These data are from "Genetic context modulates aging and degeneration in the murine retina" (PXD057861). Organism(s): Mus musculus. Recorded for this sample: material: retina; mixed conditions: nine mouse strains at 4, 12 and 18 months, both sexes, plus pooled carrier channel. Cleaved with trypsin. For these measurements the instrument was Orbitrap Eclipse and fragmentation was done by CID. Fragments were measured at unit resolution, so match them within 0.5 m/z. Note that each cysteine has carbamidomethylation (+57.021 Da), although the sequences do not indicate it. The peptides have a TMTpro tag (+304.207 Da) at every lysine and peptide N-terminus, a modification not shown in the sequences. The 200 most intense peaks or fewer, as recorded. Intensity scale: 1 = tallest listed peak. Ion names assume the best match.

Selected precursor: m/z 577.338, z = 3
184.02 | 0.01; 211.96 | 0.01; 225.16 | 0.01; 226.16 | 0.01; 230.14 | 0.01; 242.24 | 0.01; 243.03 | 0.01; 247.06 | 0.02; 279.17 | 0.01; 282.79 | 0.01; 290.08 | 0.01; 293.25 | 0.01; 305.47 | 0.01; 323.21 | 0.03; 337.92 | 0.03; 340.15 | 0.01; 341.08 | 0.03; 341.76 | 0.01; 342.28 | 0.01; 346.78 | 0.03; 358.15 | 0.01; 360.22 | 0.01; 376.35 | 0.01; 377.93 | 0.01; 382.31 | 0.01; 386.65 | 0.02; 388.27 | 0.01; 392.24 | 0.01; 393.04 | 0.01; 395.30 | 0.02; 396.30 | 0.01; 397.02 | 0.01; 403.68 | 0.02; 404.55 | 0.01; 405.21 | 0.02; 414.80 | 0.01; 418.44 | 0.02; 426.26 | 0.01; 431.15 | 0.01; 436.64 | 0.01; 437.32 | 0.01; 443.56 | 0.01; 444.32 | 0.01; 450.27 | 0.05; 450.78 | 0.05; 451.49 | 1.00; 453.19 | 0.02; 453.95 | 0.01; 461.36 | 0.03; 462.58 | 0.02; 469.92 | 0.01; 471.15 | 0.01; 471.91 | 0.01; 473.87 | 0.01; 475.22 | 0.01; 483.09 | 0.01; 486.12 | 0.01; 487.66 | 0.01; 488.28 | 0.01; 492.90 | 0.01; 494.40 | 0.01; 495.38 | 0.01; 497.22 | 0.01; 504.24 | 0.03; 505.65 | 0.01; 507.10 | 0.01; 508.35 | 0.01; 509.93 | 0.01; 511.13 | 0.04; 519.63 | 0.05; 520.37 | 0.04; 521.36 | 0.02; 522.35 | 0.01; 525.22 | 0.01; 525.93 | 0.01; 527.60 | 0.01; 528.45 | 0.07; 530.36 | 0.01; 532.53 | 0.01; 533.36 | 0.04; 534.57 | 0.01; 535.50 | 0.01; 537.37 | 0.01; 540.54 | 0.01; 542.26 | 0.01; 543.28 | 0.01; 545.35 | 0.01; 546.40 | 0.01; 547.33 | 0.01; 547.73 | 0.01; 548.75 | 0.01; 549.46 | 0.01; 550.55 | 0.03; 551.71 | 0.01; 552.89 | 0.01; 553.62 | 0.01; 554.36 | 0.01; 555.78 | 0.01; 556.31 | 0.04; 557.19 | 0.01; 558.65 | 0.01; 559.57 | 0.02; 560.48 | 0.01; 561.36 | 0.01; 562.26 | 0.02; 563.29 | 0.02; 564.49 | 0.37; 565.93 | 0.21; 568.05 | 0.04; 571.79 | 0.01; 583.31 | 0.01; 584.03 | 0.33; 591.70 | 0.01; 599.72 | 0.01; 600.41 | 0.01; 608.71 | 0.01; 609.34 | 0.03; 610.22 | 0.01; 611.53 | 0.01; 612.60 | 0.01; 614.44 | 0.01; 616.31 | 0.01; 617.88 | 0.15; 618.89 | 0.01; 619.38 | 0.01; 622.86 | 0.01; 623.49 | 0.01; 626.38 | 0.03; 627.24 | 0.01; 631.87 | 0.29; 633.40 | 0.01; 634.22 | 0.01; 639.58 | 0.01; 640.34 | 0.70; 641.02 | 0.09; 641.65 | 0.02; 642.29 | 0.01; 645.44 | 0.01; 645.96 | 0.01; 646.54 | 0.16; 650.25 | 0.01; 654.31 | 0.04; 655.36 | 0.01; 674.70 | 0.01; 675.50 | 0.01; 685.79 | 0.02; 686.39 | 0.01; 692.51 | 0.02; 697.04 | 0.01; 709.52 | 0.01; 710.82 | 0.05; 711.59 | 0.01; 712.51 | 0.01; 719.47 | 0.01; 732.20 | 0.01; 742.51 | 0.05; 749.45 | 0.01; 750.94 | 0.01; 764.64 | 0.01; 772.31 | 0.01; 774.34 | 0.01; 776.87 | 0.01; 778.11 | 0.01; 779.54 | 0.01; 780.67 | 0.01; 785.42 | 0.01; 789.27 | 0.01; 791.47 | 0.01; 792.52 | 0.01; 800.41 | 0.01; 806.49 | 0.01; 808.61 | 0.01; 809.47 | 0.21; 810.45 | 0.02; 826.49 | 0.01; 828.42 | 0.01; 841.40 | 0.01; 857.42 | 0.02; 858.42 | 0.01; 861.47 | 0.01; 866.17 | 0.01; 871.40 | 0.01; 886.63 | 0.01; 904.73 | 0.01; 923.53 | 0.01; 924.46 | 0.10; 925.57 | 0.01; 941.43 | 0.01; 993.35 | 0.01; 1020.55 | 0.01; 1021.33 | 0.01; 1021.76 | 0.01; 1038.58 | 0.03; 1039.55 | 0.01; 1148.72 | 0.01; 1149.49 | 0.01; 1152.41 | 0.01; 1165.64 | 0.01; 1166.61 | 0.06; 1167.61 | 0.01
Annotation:
  346.78 y3 2+
  403.68 y4 2+
  405.21 b4 2+
  451.49 y1
  461.36 y5 2+
  533.36 b2
  564.49 y2
  584.03 b7 2+
  640.34 b8 2+
  646.54 b3
  809.47 b4
  810.45 b4 iso1
  924.46 b5
  925.57 b5 iso1
  1038.58 b6
  1039.55 b6 iso1
  1166.61 b7
  1167.61 b7 iso1
Candidate sequences: {"LDLYDNQIK": "very high"}
Modifications: only the fixed ones | Monoisotopic mass: 1728.9907 Da | Explained intensity: 56% | Bonds covered: 7 of 8 | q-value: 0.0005 | Organism: Mus musculus | Measured neutral mass: 1728.992 Da | Peptide ends: one end was not made by the enzyme | Order taken from the database: L1-D2